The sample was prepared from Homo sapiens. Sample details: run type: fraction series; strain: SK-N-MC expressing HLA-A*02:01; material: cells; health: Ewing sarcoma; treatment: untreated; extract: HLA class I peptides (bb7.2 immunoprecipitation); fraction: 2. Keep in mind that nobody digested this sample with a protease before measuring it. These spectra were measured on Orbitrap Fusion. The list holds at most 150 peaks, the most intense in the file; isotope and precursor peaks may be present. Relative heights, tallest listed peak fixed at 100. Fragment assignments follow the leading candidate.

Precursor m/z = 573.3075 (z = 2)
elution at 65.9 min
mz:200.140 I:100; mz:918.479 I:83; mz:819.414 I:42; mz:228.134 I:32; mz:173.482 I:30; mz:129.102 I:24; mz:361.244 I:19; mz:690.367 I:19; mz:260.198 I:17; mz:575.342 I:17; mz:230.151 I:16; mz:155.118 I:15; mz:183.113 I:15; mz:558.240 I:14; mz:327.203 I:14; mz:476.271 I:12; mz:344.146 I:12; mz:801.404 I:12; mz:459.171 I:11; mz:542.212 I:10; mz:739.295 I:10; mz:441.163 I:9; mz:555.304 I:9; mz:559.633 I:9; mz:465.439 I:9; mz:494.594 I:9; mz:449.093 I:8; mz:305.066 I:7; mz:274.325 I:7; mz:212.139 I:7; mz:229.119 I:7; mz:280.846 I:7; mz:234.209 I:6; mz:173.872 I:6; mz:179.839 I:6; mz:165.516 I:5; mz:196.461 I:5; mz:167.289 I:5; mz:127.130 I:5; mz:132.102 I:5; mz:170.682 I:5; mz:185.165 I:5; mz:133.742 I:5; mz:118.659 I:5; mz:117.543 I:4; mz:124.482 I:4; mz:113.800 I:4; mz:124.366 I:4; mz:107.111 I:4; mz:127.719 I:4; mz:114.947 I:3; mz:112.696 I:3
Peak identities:
mz,ion
132.10,y1 +L
260.20,y2 +K
361.24,y3 +T
476.27,y4 +D
575.34,y5 +V
690.37,y6 +D
819.41,y7 +E
918.48,y8 +V
228.13,b2 +NL
327.20,b3 +V
801.40,y7-H2O
200.14,a2
212.14,int(TK-H2O)
229.12,int(VE)
230.15,int(TK)
344.15,int(VED)
459.17,int(EDVD)
ID: NLVEDVDTKL - confident
PTMs: none
Molecular formula: C49H84N12O19
Calculated monoisotopic mass: 1144.5976 Da
Mass error: +2.5 ppm
Intensity explained: 60%
From protein: Spermatogenesis-defective protein 39 homolog (VIPAS39, Q9H9C1)
Measured neutral mass: 1144.600 Da